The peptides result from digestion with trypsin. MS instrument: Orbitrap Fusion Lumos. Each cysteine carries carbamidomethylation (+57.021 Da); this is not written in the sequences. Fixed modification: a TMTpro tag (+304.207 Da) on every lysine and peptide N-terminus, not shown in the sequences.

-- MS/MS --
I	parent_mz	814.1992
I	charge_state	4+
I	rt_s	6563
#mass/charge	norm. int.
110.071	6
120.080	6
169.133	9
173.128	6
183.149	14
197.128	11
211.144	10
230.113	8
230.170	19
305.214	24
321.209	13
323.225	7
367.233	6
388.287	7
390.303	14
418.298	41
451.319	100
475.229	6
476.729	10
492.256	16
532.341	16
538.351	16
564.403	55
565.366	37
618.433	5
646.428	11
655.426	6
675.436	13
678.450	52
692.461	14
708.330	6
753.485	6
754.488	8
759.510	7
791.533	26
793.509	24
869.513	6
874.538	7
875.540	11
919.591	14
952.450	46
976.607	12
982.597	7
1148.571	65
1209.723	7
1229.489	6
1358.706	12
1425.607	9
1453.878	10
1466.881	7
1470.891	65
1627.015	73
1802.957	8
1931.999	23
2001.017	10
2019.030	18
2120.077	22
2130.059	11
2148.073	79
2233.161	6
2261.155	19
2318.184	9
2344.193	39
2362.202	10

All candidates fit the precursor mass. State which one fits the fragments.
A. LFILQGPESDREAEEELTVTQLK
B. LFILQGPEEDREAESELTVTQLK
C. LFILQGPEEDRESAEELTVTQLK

B fits best.

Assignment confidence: 0.99
Fragment annotation:
- imm F, 120.080
- int TQ, 230.113
- tag ion, 305.214
- a1, 390.303
- b1, 418.298
- y1, 451.319
- y2, 564.403
- b2, 565.366
- y3-NH3, 675.436
- b3, 678.450
- y3, 692.461
- b4, 791.533
- y4, 793.509
- b5, 919.591
- b6, 976.607
- b13, 1802.957
- b14, 1931.999
- b15-H2O, 2001.017
- b15, 2019.030
- a16, 2120.077
- b16-H2O, 2130.059
- b16, 2148.073
- a17, 2233.161
- b17, 2261.155
- b18-H2O, 2344.193
- b18, 2362.202